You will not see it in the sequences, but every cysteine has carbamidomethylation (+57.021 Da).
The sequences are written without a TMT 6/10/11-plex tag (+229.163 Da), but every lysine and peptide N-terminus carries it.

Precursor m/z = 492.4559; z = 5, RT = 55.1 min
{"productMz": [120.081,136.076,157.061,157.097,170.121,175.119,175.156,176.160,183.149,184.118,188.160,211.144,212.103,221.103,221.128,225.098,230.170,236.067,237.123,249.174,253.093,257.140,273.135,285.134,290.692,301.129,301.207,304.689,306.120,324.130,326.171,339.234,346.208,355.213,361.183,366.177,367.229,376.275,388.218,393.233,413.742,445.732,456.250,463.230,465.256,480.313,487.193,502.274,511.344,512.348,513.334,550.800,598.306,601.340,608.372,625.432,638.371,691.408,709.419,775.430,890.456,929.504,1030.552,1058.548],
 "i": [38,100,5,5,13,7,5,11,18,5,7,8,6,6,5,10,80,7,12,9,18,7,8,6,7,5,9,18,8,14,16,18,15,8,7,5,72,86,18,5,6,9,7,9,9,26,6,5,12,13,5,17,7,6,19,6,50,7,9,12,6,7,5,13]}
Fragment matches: Imm-Y at 136.076, y1 at 376.275, tag ion at 230.170, b1 at 367.229, y3 at 638.371, Imm-F at 120.081, b2 at 480.313, b3 at 608.372, DH internal at 253.093, a1 at 339.234, PL-28 internal at 183.149, b3^2+ at 304.689, y4^2+ at 388.218, y7^2+ at 550.800, PLD internal at 326.171, b4-18^2+ at 346.208, GEH internal at 324.130, b7 at 1058.548, y4 at 775.430, DH-28 internal at 225.098, b4 at 709.419, y5^2+ at 445.732, b6^2+ at 465.256, PLDH internal at 463.230, GEH-18 internal at 306.120, HY-28 internal at 273.135, PL internal at 211.144, b4^2+ at 355.213, HF-28 internal at 257.140, b6 at 929.504, b8^2+ at 598.306, b4-18 at 691.408, b6-18^2+ at 456.250, HF internal at 285.134, y5 at 890.456, YGEH internal at 487.193, LDH internal at 366.177, y6^2+ at 502.274, HY internal at 301.129, b1^2+ at 184.118, a7 at 1030.552
Suggested sequence: HLQTYGEHYPLDHFDK (99%)
Modifications: only the fixed ones; Monoisotopic mass: 2457.2483 Da; Backbone bonds with an ion: 13 of 15; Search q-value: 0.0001; Source protein: 2-oxoisovalerate dehydrogenase subunit alpha (Bckdha, Q3U3J1); Taxon: Mus musculus; Measured neutral mass: 2457.243 Da; Residues the ladder does not order: Y5-G6, F14-D15

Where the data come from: The analysed material came from Mus musculus. The sample: material: liver. For digestion, trypsin was used. What were the spectra measured on? Q Exactive HF.